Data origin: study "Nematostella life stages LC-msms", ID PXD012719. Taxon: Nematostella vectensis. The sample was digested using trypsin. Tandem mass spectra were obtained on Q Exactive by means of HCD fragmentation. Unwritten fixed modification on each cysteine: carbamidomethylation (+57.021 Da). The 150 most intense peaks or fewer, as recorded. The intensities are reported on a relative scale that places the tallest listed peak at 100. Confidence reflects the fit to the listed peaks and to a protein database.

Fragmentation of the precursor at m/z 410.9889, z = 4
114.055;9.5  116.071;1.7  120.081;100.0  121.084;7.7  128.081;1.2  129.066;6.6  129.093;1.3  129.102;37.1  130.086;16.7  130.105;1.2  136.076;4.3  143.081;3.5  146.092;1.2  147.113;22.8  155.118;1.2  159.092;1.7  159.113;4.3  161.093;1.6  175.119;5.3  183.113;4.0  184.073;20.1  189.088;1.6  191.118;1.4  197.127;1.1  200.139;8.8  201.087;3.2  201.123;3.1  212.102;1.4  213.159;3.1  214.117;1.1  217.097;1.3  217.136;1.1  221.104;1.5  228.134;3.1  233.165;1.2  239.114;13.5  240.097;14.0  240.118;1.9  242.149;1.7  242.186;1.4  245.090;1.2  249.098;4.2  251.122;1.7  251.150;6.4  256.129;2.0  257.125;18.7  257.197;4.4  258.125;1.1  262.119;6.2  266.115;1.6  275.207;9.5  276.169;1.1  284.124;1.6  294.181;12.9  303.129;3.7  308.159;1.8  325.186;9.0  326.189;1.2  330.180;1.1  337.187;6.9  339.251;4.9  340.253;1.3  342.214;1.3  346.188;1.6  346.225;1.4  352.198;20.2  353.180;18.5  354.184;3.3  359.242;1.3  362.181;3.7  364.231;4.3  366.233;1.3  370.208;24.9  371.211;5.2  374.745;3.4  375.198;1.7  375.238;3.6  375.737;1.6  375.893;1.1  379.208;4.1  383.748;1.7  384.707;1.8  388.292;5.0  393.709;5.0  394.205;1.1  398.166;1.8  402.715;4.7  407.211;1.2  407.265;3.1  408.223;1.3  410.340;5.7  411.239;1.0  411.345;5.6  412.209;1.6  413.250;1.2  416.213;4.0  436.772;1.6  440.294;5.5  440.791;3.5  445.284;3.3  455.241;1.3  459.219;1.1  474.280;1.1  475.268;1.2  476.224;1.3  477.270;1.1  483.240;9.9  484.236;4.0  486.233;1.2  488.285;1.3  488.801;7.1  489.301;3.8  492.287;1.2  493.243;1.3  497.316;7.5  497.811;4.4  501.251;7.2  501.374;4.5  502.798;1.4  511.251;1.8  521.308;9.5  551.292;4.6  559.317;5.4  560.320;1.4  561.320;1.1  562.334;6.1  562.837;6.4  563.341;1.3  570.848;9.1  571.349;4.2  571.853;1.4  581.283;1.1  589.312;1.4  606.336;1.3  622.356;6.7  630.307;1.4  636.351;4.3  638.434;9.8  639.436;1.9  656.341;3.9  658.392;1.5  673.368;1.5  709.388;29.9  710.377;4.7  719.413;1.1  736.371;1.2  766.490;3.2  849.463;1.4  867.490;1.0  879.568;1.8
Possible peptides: {"QQIMFNLQHLIKK": "99%"}
Monoisotopic mass: 1639.9232 Da
Precursor error: +2.0 ppm
Measured neutral mass: 1639.926 Da
Fragment matches:
147.113 y1
275.207 y2
388.292 y3
501.374 y4
638.434 y5
766.490 y6
383.748 y6^2
879.568 y7
440.294 y7^2
497.316 y8^2
570.848 y9^2
257.125 b2
370.208 b3
501.251 b4
129.102 y1-H2O
130.086 y1-NH3
257.197 y2-H2O
375.238 y6-NH3^2
488.801 y8-NH3^2
562.334 y9-NH3^2
239.114 b2-H2O
240.097 b2-NH3
352.198 b3-H2O
353.180 b3-NH3
483.240 b4-H2O
630.307 b5-H2O
342.214 a3
200.139 internal NL-CO
228.134 internal NL
242.149 internal QI
242.186 internal IK
251.150 internal HL
262.119 internal FN
364.231 internal HLI
379.208 internal LQH
120.081 imm(F)
121.084 imm(F) isotope
130.105 y1-H2O isotope
240.118 b2-H2O isotope
258.125 b2 isotope
354.184 b3-NH3 isotope
371.211 b3 isotope
375.737 y6-NH3^2 isotope
440.791 y7^2 isotope
489.301 y8-NH3^2 isotope
562.837 y9-NH3^2 isotope
563.341 y9-NH3^2 2nd isotope
571.349 y9^2 isotope
571.853 y9^2 2nd isotope
639.436 y5 isotope